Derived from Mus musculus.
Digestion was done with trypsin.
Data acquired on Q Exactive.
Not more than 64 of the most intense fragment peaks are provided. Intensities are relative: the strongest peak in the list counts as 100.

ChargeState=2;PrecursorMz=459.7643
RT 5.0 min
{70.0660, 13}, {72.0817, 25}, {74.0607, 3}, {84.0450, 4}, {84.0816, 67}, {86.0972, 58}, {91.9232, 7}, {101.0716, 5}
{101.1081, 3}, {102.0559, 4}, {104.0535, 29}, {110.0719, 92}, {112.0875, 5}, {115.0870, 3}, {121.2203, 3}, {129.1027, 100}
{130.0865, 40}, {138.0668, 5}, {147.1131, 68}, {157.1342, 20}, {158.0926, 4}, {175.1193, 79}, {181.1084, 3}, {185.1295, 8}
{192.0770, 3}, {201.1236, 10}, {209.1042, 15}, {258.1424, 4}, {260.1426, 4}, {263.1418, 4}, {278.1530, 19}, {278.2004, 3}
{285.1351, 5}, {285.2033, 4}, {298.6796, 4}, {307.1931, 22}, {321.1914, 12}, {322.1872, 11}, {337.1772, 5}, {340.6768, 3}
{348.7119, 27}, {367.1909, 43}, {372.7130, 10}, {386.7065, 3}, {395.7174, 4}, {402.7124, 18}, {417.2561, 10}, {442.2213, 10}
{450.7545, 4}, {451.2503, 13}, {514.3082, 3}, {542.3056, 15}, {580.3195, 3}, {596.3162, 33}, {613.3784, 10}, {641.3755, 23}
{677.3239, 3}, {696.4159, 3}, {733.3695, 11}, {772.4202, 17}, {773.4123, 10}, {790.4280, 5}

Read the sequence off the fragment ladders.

The neutral mass of the precursor (m/z 459.7643, 2+) is 917.514 Da.

Series: y; read from: C-terminus; start: water plus a proton (19.018):
y1 147.1131: +128.0953 = K
y2 278.1530: +131.0399 = M
y? 790.4280: +512.2750 = a gap of unknown composition
Subtracting the last y ion from MH+: 128.09 = K

For the b series, read from the N-terminus and start from a proton (1.007):
b2 285.2033: +284.1960 = tentatively K + R, order unknown
b4 542.3056: +257.1023 = tentatively A + W, or C(+57.02) + P, or E + Q, order unknown
b5 641.3755: +99.0699 = V
b6 772.4202: +131.0447 = M
Remaining mass between the last b ion and MH+ - H2O: 128.09 = K

b 285.2033 plus y 790.4280 differs from the neutral mass plus two protons by 156.10 = R

Partial sequence: KR[gap 257.1023]VMK.

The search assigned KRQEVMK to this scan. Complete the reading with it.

257.1023 = QE (calculated 257.101)
Its calculated mass is 917.512 Da, and the precursor gives 917.514.

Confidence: 98%
Fragment assignments:
129.1027  y1-H2O
147.1131  y1
84.0816  Imm-K-NH3
130.0865  y1-NH3
104.0535  Imm-M
72.0817  Imm-V
641.3755  b5
278.1530  y2
772.4202  b6
542.3056  b4
451.2503  prec-NH3 2+
321.1914  b5 2+
613.3784  a5
790.4280  y6
101.0716  Imm-Q
112.0875  Imm-R-NH3
450.7545  prec-H2O 2+
395.7174  y6 2+
84.0450  Imm-E-H2O
285.2033  b2
102.0559  Imm-E
263.1418  b4-NH3 2+
260.1426  y2-H2O
514.3082  a4
101.1081  a1
386.7065  b6 2+